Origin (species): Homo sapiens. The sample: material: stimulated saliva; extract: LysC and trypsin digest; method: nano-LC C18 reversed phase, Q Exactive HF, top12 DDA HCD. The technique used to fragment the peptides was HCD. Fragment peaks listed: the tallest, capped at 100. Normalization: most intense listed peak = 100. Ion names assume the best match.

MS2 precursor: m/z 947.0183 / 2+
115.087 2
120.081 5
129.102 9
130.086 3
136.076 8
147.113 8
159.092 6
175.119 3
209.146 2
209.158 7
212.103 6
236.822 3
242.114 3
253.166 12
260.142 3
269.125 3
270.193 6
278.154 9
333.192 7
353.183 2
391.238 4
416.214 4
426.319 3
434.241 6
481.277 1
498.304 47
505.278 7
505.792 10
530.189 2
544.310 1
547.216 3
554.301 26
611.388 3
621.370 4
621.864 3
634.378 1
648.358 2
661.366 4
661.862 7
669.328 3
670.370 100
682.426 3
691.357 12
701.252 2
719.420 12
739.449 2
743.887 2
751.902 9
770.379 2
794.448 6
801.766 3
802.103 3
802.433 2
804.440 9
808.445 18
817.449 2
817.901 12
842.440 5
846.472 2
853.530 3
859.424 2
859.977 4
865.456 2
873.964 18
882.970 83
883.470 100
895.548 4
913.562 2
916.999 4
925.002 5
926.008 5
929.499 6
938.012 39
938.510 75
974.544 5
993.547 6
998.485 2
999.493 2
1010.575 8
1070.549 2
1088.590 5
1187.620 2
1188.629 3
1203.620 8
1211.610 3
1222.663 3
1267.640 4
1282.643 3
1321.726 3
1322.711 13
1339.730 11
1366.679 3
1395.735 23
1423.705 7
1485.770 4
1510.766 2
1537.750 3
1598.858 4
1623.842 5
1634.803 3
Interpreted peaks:
- 129.102: y1-18
- 130.086: y1-17
- 136.076: Imm-Y
- 147.113: y1
- 253.166: b2-17
- 260.142: y2-18
- 270.193: b2
- 278.154: y2
- 391.238: y3
- 481.277: b4-17
- 498.304: b4
- 505.792: b9^2
- 554.301: y4
- 611.388: b5
- 661.366: b12-18^2
- 661.862: b12-17^2
- 669.328: y5
- 670.370: b12^2
- 682.426: b6
- 739.449: b7
- 751.902: b13^2
- 770.379: y6
- 808.445: b14^2
- 865.456: y7-18
- 873.964: b15^2
- 895.548: b8
- 938.012: parent-18^2
- 938.510: parent-17^2
- 993.547: b9-17
- 998.485: y8
- 999.493: y8 13C
- 1010.575: b9
- 1211.610: y10
- 1282.643: y11
- 1321.726: b12-18
- 1322.711: b12-17
- 1339.730: b12
- 1395.735: y12
- 1485.770: b13-17
- 1510.766: y13
- 1598.858: b14-17
- 1623.842: y14
Top hit: LRLDLAGRDLTDYLMK
Certainty: 0.99
Elemental formula: C83H141N23O25S | Calculated mass: 1892.0190 Da | Precursor error: +1.6 ppm | Explained intensity: 56% | Neutral mass: 1892.022 Da | Residues whose order the peaks leave open: L1-R2